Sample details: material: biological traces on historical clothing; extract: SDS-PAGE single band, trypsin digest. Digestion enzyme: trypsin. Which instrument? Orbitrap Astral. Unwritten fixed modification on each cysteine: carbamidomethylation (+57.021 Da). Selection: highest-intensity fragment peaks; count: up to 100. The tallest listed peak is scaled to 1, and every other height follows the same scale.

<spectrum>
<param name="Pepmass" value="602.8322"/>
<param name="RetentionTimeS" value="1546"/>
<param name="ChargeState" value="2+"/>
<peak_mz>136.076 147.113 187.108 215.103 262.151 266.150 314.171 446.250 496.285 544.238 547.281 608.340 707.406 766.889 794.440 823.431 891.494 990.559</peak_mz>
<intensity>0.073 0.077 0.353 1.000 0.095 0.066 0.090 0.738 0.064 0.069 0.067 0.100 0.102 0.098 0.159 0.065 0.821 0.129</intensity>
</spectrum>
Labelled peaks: 147.11 y1, 608.34 y5, 707.41 y6, 794.44 y7, 891.49 y8, 446.25 y8²⁺, 990.56 y9, 215.10 b2, 314.17 b3, 187.11 a2, 136.08 Y immonium
Candidate: DVVPSVYNALK - 99%
PTMs: none; Bonds covered: 6 of 10; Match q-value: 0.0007; Residues whose order the peaks leave open: D1-V2, Y7-L10